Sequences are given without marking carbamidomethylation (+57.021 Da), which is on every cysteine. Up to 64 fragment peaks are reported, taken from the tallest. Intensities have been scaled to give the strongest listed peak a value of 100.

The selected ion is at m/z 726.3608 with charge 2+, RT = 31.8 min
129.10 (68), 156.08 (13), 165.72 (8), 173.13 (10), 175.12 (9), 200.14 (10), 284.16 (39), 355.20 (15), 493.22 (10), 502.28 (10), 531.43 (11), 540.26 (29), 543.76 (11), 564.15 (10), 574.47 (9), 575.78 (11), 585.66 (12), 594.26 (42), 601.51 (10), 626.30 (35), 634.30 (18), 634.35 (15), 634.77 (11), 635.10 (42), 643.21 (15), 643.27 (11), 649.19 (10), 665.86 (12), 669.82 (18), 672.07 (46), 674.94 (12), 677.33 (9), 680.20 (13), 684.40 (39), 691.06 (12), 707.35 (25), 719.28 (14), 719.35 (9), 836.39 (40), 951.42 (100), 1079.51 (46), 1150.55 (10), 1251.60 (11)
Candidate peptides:
1. LSTAKDELTCSAR, probability 99%
Modifications: only the fixed ones
Chemical formula: C58H102N18O23S
Precursor mass error: -1.1 ppm
Explained intensity: 50%
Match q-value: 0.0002
From protein: Striated muscle-specific serine/threonine-protein kinase (Speg, Q62407)
Location: 1048-1060
Measured neutral mass: 1450.707 Da
Order not fixed by the main ion series: C10-A12
Interpreted peaks:
951.42 → y8
1079.51 → y9
594.26 → y5
836.39 → y7
284.16 → b3-H2O
626.30 → y11 2+
540.26 → y9 2+
707.35 → y6
669.82 → y12 2+
355.20 → b4-H2O
575.78 → y10 2+
1251.60 → y11
1150.55 → y10
173.13 → a2
200.14 → internal-AK
493.22 → y4
175.12 → y1

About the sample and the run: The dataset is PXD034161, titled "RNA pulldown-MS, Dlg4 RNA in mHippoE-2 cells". Biological source: Mus musculus. Sample details: strain: mHippoE-2; material: hippocampal cell line lysate; extract: RNA pulldown, streptavidin-agarose, biotin elution. Digestion: trypsin. Instrument: Q Exactive HF.